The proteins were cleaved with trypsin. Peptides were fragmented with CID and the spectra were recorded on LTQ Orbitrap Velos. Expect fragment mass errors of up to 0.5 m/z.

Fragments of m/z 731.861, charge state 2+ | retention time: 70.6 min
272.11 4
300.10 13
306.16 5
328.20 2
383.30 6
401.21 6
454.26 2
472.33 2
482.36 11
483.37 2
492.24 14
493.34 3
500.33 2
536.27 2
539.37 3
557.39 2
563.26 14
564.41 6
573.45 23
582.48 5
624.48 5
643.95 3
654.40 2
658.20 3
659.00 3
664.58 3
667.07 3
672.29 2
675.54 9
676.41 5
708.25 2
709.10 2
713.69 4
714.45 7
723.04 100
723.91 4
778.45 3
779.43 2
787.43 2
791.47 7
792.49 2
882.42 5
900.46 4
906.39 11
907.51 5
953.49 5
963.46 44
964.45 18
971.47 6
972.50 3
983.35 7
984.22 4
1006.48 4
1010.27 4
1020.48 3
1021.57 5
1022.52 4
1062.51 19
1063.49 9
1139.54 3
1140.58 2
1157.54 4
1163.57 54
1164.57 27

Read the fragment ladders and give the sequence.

The precursor is at m/z 731.861, its charge is 2+, and its neutral mass is 1461.707 Da.

From a start of water plus a proton (19.018), the y ions read from the C-terminal end:
y2 306.16: +287.14 = maybe C(+71.04) + L/I, or M + R, or T + W; order not shown
y3 492.24: +186.08 = W
y4 563.26: +71.02 = A
y5 676.41: +113.15 = L/I
y6 791.47: +115.06 = D
y7 906.39: +114.92 = D
y8 963.46: +57.07 = G
y9 1062.51: +99.05 = V
y10 1163.57: +101.06 = T
Last y ion to whole peptide (MH+): 299.14 = maybe L/I + W; order not shown

The b-ion series, read from the N-terminus, with a start of 1.007 (one proton):
b2 300.10: +299.09 = maybe L/I + W; order not shown
b3 401.21: +101.11 = T
b4 500.33: +99.12 = V
b5 557.39: +57.06 = G
b6 672.29: +114.90 = D
b7 787.43: +115.14 = D
b8 900.46: +113.03 = L/I
b9 971.47: +71.01 = A
b10 1157.54: +186.07 = W
MH+ minus water minus the last b ion: 287.16 = maybe C(+71.04) + L/I, or M + R, or T + W; order not shown

So far the sequence reads [299.09 Da]TVGDDLAW[287.14 Da], with masses in place of the unread parts. Any L could be I.

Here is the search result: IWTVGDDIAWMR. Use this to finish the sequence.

- IW: calculated 299.163, observed 299.09
- MR: calculated 287.142, observed 287.14
Whole peptide: calculated 1461.707 Da, measured 1461.707.

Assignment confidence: 0.99
Annotated peaks: 723.04 [precursor-H2O++], 1163.57 [y10], 963.46 [y8], 1164.57 [y10 M+1], 573.45 [y10-H2O++], 1062.51 [y9], 964.45 [y8 M+1], 563.26 [y4], 492.24 [y3], 300.10 [b2], 906.39 [y7], 482.36 [b4-H2O or y8++], 675.54 [y11++], 1063.49 [y9 M+1], 791.47 [y6], 401.21 [b3], 564.41 [y4 M+1], 383.30 [b3-H2O], 971.47 [b9], 907.51 [y7 M+1], 882.42 [b8-H2O], 306.16 [y2], 676.41 [y5], 953.49 [b9-H2O], 1157.54 [b10], 900.46 [b8], 272.11 [a2], 972.50 [b9 M+1], 493.34 [y3 M+1], 1139.54 [b10-H2O], 539.37 [b5-H2O], 654.40 [b6-H2O], 500.33 [b4], 672.29 [b6], 792.49 [y6 M+1], 472.33 [a4], 787.43 [b7], 557.39 [b5], 1140.58 [b10-H2O M+1]